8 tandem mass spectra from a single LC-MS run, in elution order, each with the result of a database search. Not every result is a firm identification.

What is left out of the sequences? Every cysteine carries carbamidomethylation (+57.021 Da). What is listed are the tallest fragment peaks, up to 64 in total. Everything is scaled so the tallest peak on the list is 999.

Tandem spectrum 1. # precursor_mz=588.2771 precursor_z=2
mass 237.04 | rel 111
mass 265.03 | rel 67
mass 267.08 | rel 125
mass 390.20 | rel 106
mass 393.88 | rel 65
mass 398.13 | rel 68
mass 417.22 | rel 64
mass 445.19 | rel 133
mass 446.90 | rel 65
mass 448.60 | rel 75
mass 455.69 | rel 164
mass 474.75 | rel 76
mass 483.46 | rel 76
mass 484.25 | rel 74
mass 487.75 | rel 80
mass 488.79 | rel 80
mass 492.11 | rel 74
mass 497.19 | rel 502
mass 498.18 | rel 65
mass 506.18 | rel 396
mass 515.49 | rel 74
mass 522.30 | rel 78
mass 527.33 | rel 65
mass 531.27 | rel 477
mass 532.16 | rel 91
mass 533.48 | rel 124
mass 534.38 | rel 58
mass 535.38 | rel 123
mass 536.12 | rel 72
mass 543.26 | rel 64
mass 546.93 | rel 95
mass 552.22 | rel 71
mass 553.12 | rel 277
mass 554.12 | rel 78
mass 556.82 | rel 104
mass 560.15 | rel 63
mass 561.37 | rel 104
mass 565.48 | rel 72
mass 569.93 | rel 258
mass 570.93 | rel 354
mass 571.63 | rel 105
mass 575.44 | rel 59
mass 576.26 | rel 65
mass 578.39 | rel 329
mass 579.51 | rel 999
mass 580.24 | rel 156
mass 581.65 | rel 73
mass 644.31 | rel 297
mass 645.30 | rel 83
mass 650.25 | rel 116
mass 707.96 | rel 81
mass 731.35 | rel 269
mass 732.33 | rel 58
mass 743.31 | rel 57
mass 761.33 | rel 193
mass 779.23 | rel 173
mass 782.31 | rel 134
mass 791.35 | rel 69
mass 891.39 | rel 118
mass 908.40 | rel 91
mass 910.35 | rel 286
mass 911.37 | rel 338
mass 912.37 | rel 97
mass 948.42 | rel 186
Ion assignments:
644.31,y6
731.35,y7 +S
891.39,y8 +C
948.42,y9 +G
474.75,y9(2+)
531.27,y10(2+) +I
445.19,b5
267.08,b4-H2O
417.22,a5
579.51,precursor-H2O(2+)
645.30,y6 iso1
732.33,y7 iso1
Leading candidate: GGIGCSPGDLSR - high, 99%
Precursor error: -0.4 ppm
Intensity explained: 30%

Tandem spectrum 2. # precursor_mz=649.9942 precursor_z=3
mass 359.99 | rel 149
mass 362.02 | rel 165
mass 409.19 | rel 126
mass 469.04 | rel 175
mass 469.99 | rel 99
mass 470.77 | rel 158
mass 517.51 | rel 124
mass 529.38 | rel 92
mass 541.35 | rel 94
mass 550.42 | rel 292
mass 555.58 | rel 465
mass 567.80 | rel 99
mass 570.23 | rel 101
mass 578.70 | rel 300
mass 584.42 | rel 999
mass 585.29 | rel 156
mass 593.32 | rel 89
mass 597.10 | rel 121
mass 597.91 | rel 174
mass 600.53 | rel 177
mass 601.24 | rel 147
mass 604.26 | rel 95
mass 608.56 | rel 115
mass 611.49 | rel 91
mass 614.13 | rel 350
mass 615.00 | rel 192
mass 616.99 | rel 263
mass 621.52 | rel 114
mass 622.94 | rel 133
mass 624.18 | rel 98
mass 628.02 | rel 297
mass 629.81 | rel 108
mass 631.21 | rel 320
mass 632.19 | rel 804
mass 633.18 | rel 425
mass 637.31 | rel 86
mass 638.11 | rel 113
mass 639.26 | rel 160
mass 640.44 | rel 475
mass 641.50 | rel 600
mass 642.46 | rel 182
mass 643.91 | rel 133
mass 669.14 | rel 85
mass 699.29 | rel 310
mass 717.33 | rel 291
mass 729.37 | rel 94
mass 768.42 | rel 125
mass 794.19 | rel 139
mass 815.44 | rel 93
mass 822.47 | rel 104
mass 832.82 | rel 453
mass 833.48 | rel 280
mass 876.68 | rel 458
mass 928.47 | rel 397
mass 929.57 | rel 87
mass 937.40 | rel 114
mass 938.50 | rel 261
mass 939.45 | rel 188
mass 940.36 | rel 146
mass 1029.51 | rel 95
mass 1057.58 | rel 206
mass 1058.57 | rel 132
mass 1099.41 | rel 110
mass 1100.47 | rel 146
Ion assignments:
815.44,y7
614.13,y11(2+)
832.82,y16(2+)
555.58,y16(3+)
876.68,y17(2+) +S
Leading candidate: VPSPAAAQPADQHATLMSR - low, 60%

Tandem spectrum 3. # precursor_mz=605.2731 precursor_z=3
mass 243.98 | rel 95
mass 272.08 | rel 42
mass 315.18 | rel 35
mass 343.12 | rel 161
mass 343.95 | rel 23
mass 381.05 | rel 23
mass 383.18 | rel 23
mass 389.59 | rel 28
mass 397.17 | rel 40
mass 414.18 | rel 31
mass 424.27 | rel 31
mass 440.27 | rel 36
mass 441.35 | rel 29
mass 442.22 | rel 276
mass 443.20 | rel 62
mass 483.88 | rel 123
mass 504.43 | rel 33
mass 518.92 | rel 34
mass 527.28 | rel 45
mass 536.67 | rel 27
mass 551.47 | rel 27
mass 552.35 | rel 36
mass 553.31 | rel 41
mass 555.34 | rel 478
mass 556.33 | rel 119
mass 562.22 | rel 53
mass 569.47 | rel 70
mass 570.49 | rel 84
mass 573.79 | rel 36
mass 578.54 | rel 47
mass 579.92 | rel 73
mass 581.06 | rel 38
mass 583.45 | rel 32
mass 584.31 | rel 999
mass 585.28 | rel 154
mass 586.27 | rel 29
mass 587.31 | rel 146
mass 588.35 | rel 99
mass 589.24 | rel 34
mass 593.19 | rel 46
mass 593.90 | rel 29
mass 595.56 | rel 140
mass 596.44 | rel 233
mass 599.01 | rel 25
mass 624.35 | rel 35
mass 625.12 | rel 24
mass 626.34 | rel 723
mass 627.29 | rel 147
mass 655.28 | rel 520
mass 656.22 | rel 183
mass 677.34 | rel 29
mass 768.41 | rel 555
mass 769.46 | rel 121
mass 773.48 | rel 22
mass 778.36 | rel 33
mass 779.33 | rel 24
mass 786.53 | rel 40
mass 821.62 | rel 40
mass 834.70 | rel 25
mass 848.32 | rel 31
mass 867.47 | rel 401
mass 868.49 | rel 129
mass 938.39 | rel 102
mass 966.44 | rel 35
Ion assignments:
778.36,y7
966.44,y9 +GM
483.88,y9(2+)
343.12,b6(2+)
848.32,b7 +Y
518.92,b9(2+) +GM
677.34,b12(2+) +SET
Leading candidate: IHGVDYYGMSETNEAK - fairly high, 90%
Precursor error: -0.8 ppm
Intensity explained: 6%

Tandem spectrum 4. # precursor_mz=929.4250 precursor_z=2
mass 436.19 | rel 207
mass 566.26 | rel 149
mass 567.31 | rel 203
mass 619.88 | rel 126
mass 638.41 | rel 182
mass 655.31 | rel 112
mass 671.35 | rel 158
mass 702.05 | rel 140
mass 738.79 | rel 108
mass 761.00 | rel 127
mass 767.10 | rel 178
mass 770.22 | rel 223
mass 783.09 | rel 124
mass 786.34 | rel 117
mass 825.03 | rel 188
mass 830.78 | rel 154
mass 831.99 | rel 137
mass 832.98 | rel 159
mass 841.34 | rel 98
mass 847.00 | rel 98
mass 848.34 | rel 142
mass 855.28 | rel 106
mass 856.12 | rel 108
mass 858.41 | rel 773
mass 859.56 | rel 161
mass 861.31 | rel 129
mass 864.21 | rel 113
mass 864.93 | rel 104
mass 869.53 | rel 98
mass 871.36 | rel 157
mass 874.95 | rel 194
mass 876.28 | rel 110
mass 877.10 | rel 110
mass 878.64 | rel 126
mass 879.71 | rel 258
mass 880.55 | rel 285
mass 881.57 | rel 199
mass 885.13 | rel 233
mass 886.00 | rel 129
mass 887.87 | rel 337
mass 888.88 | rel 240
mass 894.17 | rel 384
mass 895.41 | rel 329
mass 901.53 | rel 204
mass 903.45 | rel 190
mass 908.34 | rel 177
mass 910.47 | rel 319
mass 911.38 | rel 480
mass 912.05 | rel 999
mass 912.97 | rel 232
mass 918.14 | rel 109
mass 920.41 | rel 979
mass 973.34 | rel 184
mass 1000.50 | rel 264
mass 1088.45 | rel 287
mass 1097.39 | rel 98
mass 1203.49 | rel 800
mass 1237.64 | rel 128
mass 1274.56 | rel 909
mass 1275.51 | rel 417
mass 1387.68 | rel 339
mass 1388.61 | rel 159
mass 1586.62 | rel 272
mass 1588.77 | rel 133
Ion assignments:
858.41,y8
973.34,y9 +D
1088.45,y10 +D
1203.49,y11 +D
1274.56,y12 +A
1387.68,y13 +L
655.31,b7
1000.50,b10 +DDD
1097.39,b11 +P
1586.62,b16
841.34,y8-NH3
566.26,b6-H2O
567.31,b6-NH3
638.41,b7-NH3
920.41,precursor-H2O(2+)
859.56,y8 iso1
1275.51,y12 iso1
1388.61,y13 iso1
Leading candidate: QAASLLADDDPSDDTAPR - high, 99%
Precursor error: -1.8 ppm
Intensity explained: 41%

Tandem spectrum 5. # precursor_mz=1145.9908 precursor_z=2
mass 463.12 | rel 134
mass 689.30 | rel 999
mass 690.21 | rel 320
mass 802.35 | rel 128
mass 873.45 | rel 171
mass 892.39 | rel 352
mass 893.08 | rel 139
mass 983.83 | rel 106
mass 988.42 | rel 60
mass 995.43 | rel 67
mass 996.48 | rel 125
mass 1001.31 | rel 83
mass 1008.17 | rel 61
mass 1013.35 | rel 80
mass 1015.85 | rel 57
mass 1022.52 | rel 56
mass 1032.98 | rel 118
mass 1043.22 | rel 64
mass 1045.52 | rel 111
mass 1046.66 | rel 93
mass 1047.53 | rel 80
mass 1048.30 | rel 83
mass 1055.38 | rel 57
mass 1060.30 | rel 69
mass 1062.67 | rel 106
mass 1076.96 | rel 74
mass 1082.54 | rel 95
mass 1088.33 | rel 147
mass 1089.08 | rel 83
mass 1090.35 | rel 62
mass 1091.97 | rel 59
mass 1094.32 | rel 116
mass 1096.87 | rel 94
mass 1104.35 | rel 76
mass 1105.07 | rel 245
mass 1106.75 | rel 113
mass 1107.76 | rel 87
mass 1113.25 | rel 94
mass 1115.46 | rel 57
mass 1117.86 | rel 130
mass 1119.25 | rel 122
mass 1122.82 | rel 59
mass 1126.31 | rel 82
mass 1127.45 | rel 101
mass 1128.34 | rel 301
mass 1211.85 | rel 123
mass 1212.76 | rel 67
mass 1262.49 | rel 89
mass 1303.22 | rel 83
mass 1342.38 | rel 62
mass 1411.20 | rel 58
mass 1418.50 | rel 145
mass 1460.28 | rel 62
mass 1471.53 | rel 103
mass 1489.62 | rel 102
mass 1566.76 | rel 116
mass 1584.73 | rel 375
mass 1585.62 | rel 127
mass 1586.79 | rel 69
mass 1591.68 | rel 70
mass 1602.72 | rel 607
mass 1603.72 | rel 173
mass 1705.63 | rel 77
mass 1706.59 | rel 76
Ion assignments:
463.12,y4
689.30,y6 +PE
802.35,y7 +L
1045.52,y10 +GDA
1705.63,y16
1489.62,b16
1602.72,b17 +L
1471.53,b16-H2O
1584.73,b17-H2O
873.45,y8 or b10
1418.50,y13 or b15
690.21,y6 iso1
1046.66,y10 iso1
1585.62,b17-H2O iso1
1603.72,b17 iso1
1706.59,y16 iso1
Leading candidate: SLAATAADGDDEEGDALPEGACR - fairly high, 90%
Precursor error: +0.7 ppm
Intensity explained: 44%

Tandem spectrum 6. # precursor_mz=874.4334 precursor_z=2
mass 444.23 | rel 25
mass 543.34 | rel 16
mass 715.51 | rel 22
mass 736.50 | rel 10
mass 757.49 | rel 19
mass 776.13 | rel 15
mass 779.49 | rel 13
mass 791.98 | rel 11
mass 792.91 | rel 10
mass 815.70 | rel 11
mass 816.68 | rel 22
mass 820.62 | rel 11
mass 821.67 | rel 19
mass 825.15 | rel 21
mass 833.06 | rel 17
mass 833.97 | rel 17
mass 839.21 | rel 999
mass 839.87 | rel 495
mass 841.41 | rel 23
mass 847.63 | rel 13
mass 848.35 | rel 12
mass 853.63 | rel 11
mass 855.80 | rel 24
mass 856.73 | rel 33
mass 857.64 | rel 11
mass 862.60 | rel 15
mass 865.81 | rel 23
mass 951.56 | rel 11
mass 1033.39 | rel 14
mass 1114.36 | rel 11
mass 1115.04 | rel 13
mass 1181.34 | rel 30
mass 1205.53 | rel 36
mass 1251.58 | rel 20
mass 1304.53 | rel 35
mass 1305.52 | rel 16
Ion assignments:
444.23,y4
543.34,y5 +V
715.51,y7 +GD
1251.58,y12
1033.39,b9
1205.53,b11 +GD
1304.53,b12 +V
1305.52,b12 iso1
Leading candidate: SFYVGENHVGDVPLSK - fairly high, 90%
Precursor error: -3.1 ppm
Intensity explained: 9%

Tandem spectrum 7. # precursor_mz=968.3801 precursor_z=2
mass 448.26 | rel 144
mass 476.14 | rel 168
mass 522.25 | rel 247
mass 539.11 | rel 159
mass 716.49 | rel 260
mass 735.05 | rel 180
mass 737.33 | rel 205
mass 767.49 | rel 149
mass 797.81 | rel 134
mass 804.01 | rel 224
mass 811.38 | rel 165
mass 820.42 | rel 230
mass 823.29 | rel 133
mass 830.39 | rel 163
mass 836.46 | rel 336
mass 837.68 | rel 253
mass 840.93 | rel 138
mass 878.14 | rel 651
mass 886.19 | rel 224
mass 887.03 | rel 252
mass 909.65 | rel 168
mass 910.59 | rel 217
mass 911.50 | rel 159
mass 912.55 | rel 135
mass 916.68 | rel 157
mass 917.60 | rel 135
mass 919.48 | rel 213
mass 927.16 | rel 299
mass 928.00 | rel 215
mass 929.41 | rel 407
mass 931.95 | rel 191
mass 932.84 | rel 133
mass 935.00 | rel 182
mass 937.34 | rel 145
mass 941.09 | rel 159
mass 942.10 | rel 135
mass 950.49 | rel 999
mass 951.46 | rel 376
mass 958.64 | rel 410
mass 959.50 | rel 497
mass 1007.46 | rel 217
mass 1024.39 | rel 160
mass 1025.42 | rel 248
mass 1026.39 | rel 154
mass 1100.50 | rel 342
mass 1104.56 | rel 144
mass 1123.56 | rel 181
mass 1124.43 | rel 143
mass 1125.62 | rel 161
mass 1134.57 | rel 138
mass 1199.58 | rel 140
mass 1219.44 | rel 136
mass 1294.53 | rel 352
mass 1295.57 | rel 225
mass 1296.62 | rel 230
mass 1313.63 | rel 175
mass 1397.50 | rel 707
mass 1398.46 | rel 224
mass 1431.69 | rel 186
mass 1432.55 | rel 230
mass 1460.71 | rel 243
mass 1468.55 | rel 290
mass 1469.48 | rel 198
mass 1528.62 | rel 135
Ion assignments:
539.11,y5
830.39,y14(2+)
887.03,y15(2+) +L
1397.50,b11
1468.55,b12 +A
522.25,y5-NH3
735.05,y7 or b12(2+)
878.14,b15(2+) or y15-H2O(2+)
1398.46,b11 iso1
1469.48,b12 iso1
Leading candidate: YLYM(ox)CDDHSPVAGNDY - high, 99%
Precursor error: +0.3 ppm
Intensity explained: 20%

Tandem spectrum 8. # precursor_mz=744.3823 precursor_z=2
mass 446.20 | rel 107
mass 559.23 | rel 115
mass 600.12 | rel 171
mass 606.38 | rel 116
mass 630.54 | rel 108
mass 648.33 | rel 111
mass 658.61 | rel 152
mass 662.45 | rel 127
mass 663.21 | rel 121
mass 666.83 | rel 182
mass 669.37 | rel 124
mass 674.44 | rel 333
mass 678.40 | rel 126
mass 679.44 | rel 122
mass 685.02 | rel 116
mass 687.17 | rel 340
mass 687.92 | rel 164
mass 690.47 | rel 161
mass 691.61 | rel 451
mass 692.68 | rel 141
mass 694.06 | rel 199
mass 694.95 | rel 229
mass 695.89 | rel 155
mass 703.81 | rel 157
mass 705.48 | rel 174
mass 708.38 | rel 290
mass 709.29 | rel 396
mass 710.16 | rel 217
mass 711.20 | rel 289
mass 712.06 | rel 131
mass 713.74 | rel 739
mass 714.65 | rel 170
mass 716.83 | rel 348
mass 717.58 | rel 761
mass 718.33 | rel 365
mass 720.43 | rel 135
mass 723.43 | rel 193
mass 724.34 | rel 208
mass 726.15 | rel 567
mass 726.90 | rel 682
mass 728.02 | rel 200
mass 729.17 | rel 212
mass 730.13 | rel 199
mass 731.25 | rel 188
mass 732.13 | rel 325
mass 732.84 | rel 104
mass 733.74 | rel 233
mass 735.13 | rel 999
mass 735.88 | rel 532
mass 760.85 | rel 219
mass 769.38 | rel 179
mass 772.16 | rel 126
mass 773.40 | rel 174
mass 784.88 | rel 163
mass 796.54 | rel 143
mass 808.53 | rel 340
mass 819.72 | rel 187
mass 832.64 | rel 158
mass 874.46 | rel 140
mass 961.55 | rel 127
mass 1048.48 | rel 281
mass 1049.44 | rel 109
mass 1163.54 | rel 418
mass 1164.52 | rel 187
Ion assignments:
446.20,y4
559.23,y5 +L
674.44,y6 +D
773.40,y7 +V
874.46,y8 +T
961.55,y9 +S
1048.48,y10 +S
1163.54,y11 +D
735.13,precursor-H2O(2+)
1049.44,y10 iso1
1164.52,y11 iso1
Leading candidate: NPIDSSTVDLLEGK - high, 99%
Precursor error: -1.0 ppm
Intensity explained: 19%

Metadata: The digesting enzyme was trypsin. Note that fragmentation was by CID. Fragment tolerance: 0.5 m/z.